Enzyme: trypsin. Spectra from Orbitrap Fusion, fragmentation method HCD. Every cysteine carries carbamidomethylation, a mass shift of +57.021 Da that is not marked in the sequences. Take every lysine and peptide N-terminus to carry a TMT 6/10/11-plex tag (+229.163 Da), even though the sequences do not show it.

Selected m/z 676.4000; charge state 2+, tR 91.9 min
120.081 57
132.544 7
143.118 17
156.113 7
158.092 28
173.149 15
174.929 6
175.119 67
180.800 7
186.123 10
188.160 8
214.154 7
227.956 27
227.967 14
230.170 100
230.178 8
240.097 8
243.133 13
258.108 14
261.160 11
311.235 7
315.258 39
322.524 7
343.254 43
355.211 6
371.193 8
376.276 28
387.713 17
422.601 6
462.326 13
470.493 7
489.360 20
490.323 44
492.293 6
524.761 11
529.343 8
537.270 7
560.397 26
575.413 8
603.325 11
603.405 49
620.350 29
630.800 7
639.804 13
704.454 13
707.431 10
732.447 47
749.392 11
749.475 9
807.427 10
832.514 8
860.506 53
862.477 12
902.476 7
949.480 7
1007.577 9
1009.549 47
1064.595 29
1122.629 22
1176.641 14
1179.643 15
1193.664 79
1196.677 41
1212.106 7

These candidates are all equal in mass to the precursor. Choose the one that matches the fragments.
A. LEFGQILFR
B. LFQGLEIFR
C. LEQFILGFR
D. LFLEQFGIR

Option D, LFLEQFGIR.

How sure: 99%
Marked peaks: 120.081 (imm F), 158.092 (y1-NH3), 175.119 (y1), 230.170 (whole tag), 240.097 (internal EQ-H2O), 243.133 (internal LE), 258.108 (internal EQ), 261.160 (internal FL), 315.258 (a1), 343.254 (b1), 371.193 (internal LEQ), 462.326 (a2), 490.323 (b2), 492.293 (y4), 575.413 (a3), 603.325 (y5-NH3), 603.405 (b3), 620.350 (y5), 704.454 (a4), 732.447 (b4), 749.392 (y6), 832.514 (a5), 860.506 (b5), 862.477 (y7), 1007.577 (b6), 1009.549 (y8), 1064.595 (b7)